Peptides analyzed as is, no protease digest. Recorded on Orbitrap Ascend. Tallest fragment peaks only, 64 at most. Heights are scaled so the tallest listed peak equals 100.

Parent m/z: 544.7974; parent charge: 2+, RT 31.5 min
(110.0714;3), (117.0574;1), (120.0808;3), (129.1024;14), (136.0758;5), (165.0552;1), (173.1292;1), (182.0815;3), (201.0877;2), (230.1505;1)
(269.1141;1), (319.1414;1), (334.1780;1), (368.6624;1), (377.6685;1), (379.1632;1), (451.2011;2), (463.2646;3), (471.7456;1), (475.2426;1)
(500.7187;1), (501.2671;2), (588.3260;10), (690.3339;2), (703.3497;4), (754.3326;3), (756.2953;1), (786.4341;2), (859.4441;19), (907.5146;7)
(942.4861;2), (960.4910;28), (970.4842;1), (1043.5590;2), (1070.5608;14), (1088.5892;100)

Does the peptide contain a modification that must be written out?
The answer is no.

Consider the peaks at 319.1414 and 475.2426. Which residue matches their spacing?
The residue matching the gap of 156.1012 is arginine (R), residue mass 156.1011.

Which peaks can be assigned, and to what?
182.08 y1 +Y, 319.14 y2 +H, 475.24 y3 +R, 588.33 y4 +L, 703.35 y5 +D, 859.44 y7 +GV, 960.49 y8 +T, 230.15 b2 +KT, 501.27 b5 +GVD, 907.51 b8 +LRH, 942.49 y8-H2O, 471.75 y8-H2O²⁺, 1088.59 parent, 110.07 immonium H, 136.08 immonium Y

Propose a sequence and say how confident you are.
KTGVDLRHY
Posterior probability: 99%

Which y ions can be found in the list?
y1, y2, y3, y4, y5, y7 and y8.

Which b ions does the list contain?
b2, b5 and b8.

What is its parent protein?
Vacuolar protein sorting-associated protein 52 homolog (VPS52, Q8N1B4), residues 75 to 83.